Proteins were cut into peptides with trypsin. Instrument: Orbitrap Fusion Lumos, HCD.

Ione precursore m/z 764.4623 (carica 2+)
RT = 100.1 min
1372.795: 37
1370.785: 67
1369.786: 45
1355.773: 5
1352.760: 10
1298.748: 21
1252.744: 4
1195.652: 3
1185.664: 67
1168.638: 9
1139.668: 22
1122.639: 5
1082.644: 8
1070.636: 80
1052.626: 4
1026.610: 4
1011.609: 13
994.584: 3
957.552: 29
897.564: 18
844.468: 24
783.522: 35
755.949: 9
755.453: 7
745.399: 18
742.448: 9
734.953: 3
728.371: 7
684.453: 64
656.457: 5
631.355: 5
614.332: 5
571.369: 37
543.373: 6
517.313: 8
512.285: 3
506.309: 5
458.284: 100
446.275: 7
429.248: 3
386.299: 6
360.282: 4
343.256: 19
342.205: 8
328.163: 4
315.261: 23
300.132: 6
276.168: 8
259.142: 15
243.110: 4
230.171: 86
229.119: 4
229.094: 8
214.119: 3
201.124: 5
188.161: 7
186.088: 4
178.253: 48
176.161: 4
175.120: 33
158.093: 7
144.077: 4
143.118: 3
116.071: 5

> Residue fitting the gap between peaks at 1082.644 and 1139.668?
It works out to 57.024, which fits glycine (G) (residue mass 57.021).

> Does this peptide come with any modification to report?
Yes; a TMT 6/10/11-plex tag on the N-terminus.

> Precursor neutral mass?
Mass (neutral) 1526.910 Da, computed as (m/z − 1.00728) × 2.

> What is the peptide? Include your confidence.
1. (tmt)-IDILVNNAGITR (confidence 0.99)

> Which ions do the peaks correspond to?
{"158.09": "y1-NH3", "175.12": "y1", "186.09": "internal-NA", "201.12": "internal-DI-CO", "214.12": "internal-VN", "229.09": "internal-NN", "229.12": "internal-DI", "230.17": "whole tag", "243.11": "internal-NAG", "259.14": "y2-NH3", "276.17": "y2", "300.13": "internal-NNA", "315.26": "a1", "328.16": "internal-VNN", "342.21": "internal-DIL", "343.26": "b1", "429.25": "y4-NH3", "446.28": "y4", "458.28": "b2", "517.31": "y5", "543.37": "a3", "571.37": "b3", "614.33": "y6-NH3", "631.36": "y6", "656.46": "a4", "684.45": "b4", "728.37": "y7-NH3", "745.40": "y7", "755.45": "prec-H2O^2+", "755.95": "prec-NH3^2+", "783.52": "b5", "844.47": "y8", "897.56": "b6", "957.55": "y9", "994.58": "b7-NH3", "1011.61": "b7", "1052.63": "y10-H2O", "1070.64": "y10", "1082.64": "b8", "1122.64": "b9-NH3", "1139.67": "b9", "1168.64": "y11-NH3", "1185.66": "y11", "1252.74": "b10"}

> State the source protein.
3-oxoacyl-[acyl-carrier-protein] reductase (Dhaf_3817, B8FRS3), residues 84 to 95.

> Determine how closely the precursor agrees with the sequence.
The calculated value is m/z 764.4564, and the resulting error is +7.7 ppm.

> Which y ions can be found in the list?
y1, y2, y4, y5, y6, y7, y8, y9, y10 and y11.

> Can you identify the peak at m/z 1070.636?
The m/z 1070.636 peak is y10, meaning the last 10 residues (ILVNNAGITR), charge 1+.